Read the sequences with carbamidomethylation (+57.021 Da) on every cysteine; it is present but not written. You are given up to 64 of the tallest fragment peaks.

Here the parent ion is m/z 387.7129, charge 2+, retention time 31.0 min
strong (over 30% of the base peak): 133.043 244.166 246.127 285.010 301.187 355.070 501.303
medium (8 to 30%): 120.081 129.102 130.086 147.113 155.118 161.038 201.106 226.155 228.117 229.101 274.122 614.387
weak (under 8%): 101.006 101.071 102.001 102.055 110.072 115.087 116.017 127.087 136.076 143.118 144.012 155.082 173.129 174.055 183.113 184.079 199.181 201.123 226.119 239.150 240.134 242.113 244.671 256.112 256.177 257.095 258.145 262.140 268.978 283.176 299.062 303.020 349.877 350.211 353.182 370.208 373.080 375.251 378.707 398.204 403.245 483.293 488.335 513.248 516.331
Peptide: CLLSGPK
Assignment confidence: high
Also possible: n/a
Modified residues: only the fixed ones
Elemental formula: C33H59N9O10S
Intensity explained: 59%
Cleavages seen: 5 of 6
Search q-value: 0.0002
Precursor neutral mass: 773.411 Da
Order not fixed by the main ion series: L3-S4
Labelled peaks: 127.087 GP-CO internal | 129.102 y1-H2O | 130.086 y1-NH3 | 133.043 a1 | 147.113 y1 | 155.082 GP internal | 173.129 LS-CO internal | 183.113 LS-H2O internal | 201.123 LS internal | 226.155 y2-H2O | 240.134 LSG-H2O internal | 242.113 SGP internal | 244.166 y2 | 246.127 a2 | 256.112 b2-H2O | 258.145 LSG internal | 274.122 b2 | 283.176 y3-H2O | 301.187 y3 | 370.208 y4-H2O | 378.707 precursor-H2O^2 | 483.293 y5-H2O | 501.303 y5 | 513.248 b5-H2O | 614.387 y6

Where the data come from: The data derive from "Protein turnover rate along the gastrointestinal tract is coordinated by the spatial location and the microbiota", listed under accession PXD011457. Sample organism: Mus musculus. Sample conditions: fraction: SAX fraction pH 11. The proteins had been digested by trypsin. Tandem mass spectra were obtained by HCD.